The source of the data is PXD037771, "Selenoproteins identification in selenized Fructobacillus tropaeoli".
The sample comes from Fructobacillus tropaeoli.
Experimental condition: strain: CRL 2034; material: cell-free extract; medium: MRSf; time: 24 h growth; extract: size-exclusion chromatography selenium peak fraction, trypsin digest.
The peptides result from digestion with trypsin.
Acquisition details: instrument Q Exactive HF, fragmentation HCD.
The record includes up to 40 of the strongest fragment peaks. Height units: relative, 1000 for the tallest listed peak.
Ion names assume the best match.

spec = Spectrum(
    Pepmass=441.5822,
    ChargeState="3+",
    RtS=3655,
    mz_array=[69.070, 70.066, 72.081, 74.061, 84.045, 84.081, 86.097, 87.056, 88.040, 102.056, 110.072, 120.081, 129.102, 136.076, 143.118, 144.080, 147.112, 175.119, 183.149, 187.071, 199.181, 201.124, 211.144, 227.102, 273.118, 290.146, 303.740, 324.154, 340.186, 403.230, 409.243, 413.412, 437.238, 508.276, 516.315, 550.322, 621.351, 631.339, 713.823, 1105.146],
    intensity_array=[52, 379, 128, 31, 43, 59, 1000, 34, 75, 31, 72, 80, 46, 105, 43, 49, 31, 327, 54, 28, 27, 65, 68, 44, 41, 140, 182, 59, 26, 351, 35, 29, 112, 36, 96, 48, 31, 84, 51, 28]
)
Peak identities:
m/z 175.119: y1
m/z 290.146: y2
m/z 403.230: y3
m/z 516.315: y4
m/z 631.339: y5
m/z 508.276: y9^2
m/z 211.144: b2
m/z 437.238: b4
m/z 550.322: b5
m/z 273.118: y2-NH3
m/z 183.149: a2
m/z 409.243: a4
m/z 187.071: int. AD
m/z 227.102: int. PE
m/z 324.154: int. PPE
m/z 340.186: int. PEL
m/z 70.066: imm(P)
m/z 84.045: imm(E-H2O)
m/z 86.097: imm(L/I)
m/z 88.040: imm(D)
m/z 102.056: imm(E)
First choice: LPPELAADIIDR
ID confidence: confident, 99%
Lower-ranked matches: none close
Modified residues: none
Monoisotopic mass: 1321.7242 Da
Share of listed intensity explained: 73%
Cleavages seen: 9 of 11
Protein: Cell shape-determining protein MreB (mreB, A0A3F3H0Y8)
Protein positions: 265-276
Taxon: Fructobacillus tropaeoli
Precursor neutral mass: 1321.725 Da
Order not shown by the fragments: L1-P2